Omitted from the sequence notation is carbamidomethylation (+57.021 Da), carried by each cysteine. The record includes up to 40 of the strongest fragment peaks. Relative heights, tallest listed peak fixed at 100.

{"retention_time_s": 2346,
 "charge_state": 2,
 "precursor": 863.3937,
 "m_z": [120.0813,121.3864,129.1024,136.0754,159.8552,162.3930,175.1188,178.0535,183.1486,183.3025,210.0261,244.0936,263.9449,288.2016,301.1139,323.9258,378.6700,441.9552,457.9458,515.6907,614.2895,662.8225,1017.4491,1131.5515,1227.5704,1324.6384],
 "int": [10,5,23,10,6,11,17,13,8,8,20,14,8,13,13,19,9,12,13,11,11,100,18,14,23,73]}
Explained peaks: 136.0754: Imm-Y, 175.1188: y1, 244.0936: b2, 288.2016: y2, 301.1139: b3, 614.2895: y9^2+, 662.8225: y10^2+, 1017.4491: y7, 1227.5704: y9, 1324.6384: y10
Proposed peptide: DQGTPPICYNYEIR, probable, 90%
Precursor mass error: -5.8 ppm
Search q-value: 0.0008
Source protein: LOW QUALITY PROTEIN: mucin-2 (LOC106592222, A0ABM3CDV4)
Taxon: Salmo salar
Observed mass: 1724.773 Da
Order not shown by the fragments: D1-Q2, P6-I7, C8-E12

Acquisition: The sample derives from Salmo salar. Recorded for this sample: material: skin mucus; time: 7 weeks of feeding. Proteins were proteolysed with trypsin. Acquired on Q Exactive with HCD.